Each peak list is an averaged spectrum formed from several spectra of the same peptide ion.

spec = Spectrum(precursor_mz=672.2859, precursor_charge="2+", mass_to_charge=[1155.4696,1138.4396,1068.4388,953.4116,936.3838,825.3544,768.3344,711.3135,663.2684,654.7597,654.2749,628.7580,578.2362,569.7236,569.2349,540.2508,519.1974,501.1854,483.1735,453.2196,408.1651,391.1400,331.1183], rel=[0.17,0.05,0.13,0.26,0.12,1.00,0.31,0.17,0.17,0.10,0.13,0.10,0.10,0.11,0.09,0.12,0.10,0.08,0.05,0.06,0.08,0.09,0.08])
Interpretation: STSDQGGGNSFMR - 99%
Mods: none; Calculated monoisotopic mass: 1342.5572 Da; Backbone bonds with an ion: 9 of 12
Peak annotations:
ion	m/z
int(SDQ)	331.1183
b4	391.1400
y3	453.2196
b5-H2O	501.1854
b5	519.1974
y4	540.2508
y11-H2O^2+	569.2349
y11-NH3^2+	569.7236
y11^2+	578.2362
y12^2+	628.7580
precursor-H2O^2+	663.2684
y6	711.3135
y7	768.3344
y8	825.3544
y9-NH3	936.3838
y9	953.4116
y10	1068.4388
y11-NH3	1138.4396
y11	1155.4696

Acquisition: The material is from Zea mays. Peptide fragmentation: CID.